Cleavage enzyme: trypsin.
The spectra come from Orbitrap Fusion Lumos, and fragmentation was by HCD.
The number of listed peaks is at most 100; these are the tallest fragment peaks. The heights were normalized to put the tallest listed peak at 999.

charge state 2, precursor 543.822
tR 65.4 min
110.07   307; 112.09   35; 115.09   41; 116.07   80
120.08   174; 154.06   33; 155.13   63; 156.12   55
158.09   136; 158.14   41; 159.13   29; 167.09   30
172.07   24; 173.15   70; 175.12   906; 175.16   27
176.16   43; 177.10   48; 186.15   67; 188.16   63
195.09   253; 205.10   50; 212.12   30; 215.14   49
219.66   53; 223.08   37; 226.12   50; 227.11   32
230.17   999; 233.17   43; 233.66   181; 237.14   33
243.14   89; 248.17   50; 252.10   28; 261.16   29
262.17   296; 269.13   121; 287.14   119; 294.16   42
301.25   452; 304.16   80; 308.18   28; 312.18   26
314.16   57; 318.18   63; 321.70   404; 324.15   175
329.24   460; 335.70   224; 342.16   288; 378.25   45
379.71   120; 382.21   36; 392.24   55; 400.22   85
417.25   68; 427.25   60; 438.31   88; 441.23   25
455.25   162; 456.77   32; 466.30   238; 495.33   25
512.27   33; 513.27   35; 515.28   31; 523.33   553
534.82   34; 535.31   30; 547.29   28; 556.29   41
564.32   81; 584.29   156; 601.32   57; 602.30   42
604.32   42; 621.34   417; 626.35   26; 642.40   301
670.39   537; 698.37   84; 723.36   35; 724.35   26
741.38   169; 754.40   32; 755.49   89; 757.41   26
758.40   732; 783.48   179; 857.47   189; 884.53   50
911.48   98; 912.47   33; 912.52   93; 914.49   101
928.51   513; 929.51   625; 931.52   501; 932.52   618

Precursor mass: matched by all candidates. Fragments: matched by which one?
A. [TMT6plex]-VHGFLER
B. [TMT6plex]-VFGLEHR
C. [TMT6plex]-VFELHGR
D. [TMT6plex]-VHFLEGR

A: [TMT6plex]-VHGFLER.

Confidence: 99%
Peak assignments: 175.12 [y1+], 304.16 [y2+], 417.25 [y3+], 564.32 [y4+], 621.34 [y5+], 758.40 [y6+], 379.71 [y6++], 329.24 [b1+], 466.30 [b2+], 523.33 [b3+], 670.39 [b4+], 335.70 [b4++], 783.48 [b5+], 392.24 [b5++], 912.52 [b6+], 456.77 [b6++], 158.09 [y1-NH3+], 287.14 [y2-NH3+], 400.22 [y3-NH3+], 547.29 [y4-NH3+], 604.32 [y5-NH3+], 741.38 [y6-NH3+], 301.25 [a1+], 438.31 [a2+], 495.33 [a3+], 642.40 [a4+], 755.49 [a5+], 884.53 [a6+], 534.82 [p-H2O++], 535.31 [p-NH3++], 167.09 [int. HG-CO], 177.10 [int. GF-CO], 195.09 [int. HG], 205.10 [int. GF], 215.14 [int. LE-CO], 233.17 [int. FL-CO], 243.14 [int. LE], 261.16 [int. FL], 318.18 [int. GFL], 342.16 [int. HGF], 455.25 [int. HGFL], 110.07 [imm. H], 112.09 [imm. R-NH3], 120.08 [imm. F], 230.17 [whole tag]